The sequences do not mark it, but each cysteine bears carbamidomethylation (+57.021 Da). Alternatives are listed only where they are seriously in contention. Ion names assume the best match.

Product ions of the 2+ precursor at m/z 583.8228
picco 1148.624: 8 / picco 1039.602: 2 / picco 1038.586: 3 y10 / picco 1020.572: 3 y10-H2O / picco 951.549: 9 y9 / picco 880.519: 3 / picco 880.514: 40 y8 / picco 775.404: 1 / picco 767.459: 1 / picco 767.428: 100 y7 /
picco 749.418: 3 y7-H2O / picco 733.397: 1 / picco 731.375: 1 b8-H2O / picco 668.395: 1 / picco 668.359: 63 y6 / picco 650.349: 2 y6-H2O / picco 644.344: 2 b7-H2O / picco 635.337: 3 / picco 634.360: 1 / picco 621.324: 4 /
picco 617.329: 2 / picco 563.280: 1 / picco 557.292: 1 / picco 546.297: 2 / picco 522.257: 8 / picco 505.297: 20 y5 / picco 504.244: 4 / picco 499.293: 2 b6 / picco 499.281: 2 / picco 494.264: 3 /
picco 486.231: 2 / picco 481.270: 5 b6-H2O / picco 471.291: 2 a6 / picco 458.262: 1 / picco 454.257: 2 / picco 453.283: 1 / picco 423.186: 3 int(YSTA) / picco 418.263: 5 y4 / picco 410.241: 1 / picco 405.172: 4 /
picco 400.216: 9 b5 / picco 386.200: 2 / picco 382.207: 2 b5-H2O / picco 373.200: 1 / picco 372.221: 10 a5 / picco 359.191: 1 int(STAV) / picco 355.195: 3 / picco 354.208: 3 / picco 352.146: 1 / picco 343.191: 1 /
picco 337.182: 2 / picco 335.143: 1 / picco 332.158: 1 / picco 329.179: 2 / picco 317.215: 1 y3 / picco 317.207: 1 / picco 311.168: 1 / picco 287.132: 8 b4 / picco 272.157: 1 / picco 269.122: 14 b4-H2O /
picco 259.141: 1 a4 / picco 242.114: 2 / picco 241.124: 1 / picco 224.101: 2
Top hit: GASAIVYSTAVK
Estimated confidence: 99%
Alternative assignments: none in contention
Chemical formula: C52H87N13O17
Calculated monoisotopic mass: 1165.6343 Da
Precursor mass error: -2.8 ppm
Bond coverage: 8 of 11
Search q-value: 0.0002
Precursor neutral mass: 1165.631 Da
Residues whose order the peaks leave open: G1-A2, A10-K12

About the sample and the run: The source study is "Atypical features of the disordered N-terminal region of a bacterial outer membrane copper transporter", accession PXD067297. Organism(s): Caulobacter vibrioides NA1000. Sample details: strain: NA1000; medium: PYE. Peptides were generated by digestion with trypsin. Instrument used: timsTOF Pro.